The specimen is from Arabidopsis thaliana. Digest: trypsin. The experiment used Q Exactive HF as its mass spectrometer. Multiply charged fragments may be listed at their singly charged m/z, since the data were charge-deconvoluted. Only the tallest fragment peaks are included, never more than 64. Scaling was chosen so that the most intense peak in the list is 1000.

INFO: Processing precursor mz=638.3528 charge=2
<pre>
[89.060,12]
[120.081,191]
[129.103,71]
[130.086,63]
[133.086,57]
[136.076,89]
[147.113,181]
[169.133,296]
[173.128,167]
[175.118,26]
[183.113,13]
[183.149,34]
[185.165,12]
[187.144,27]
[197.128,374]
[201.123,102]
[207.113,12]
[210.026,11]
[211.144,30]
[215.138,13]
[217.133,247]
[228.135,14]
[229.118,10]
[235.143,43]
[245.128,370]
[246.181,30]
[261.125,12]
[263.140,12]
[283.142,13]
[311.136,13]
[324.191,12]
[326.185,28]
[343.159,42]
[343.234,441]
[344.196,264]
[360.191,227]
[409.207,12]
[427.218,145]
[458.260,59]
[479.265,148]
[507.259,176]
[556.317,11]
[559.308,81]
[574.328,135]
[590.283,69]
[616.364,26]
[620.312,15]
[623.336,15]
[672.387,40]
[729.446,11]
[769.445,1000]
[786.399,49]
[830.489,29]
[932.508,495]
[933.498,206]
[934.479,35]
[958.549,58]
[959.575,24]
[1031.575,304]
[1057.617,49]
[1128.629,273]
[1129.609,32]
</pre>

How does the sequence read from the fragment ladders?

The precursor sits at m/z 638.3528 with charge 2+, so the neutral mass is 1274.691 Da.

y ladder (C-terminus first), start = water + proton (19.018):
y1 147.113: +128.095 = K
y2 246.181: +99.068 = V
y3 343.234: +97.053 = P
y4 458.260: +115.026 = D
y5 559.308: +101.048 = T
y6 672.387: +113.079 = L/I
y7 769.445: +97.058 = P
y8 932.508: +163.063 = Y
y9 1031.575: +99.067 = V
y10 1128.629: +97.054 = P
From: last y ion; to: whole peptide (MH+); difference: 147.07 = F

b ions in order from the N-terminus, measured from a proton (1.007):
b2 245.128: +244.121 = a gap that may be F + P, or L/I + M (this step gives no order)
b3 344.196: +99.068 = V
b4 507.259: +163.063 = Y

FPVYPITDPVK matches; calculated mass 1274.691 Da. Note that the steps do not separate L from I.

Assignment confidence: near certain, 99%
Identified fragments: 120.081 immonium F, 129.103 y1-H2O+, 130.086 y1-NH3+, 136.076 immonium Y, 147.113 y1+, 169.133 int. PV-CO, 183.149 int. PI-CO, 187.144 int. IT-CO, 197.128 int. PV, 211.144 int. PI, 215.138 int. IT, 217.133 a2+, 235.143 int. VY-CO, 245.128 b2+, 246.181 y2+, 261.125 int. YP, 263.140 int. VY, 326.185 b3-H2O+, 343.234 y3+, 344.196 b3+, 360.191 int. PVY, 427.218 int. PITD, 458.260 y4+, 479.265 a4+, 507.259 b4+, 559.308 y5+, 623.336 int. PITDPV, 672.387 y6+, 769.445 y7+, 932.508 y8+, 1031.575 y9+, 1128.629 y10+